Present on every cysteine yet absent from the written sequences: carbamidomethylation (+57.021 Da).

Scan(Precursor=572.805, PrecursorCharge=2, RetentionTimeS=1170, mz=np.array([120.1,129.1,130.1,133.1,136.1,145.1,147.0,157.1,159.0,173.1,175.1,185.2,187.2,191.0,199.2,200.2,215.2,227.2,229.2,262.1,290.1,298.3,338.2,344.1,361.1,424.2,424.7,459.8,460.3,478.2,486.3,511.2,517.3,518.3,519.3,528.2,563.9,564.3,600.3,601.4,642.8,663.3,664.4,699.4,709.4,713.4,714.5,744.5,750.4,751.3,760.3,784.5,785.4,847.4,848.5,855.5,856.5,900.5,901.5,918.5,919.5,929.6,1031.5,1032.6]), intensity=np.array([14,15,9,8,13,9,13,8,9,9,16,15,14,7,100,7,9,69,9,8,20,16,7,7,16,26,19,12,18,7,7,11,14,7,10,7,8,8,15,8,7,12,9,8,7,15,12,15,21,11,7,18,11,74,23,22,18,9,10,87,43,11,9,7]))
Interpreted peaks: 147.0 y1 +K; 262.1 y2 +D; 663.3 y5 +WNT; 750.4 y6 +S; 847.4 y7 +P; 424.2 y7++; 918.5 y8 +A; 459.8 y8++; 1031.5 y9 +I; 227.2 b2 +II; 298.3 b3 +A; 129.1 y1-H2O; 900.5 y8-H2O; 901.5 y8-NH3; 199.2 a2; 855.5 a8; 563.9 precursor-H2O++; 159.0 immonium W; 751.3 y6 M+1; 848.5 y7 M+1; 919.5 y8 M+1; 1032.6 y9 M+1
Best hit: IIAPSWNTDK
Match confidence: secure
PTMs: none
Molecular formula: C52H81N13O16
Theoretical neutral mass: 1143.5924 Da
Cleavages seen: 7 of 9
Protein match: Uncharacterized protein (Nmar_0350, A9A462)
Protein positions: 46-55
Species: Nitrosopumilus maritimus
Neutral mass: 1143.595 Da

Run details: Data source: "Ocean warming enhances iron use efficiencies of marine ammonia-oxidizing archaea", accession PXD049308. The sample was obtained from Nitrosopumilus maritimus SCM1. Recorded for this sample: strain: SCM1; material: whole cells; medium: trace metal clean medium with 1 mM ammonia. The digest was prepared with trypsin. What were the spectra measured on? Orbitrap Fusion. The fragment scans are low resolution (about ±0.5 m/z).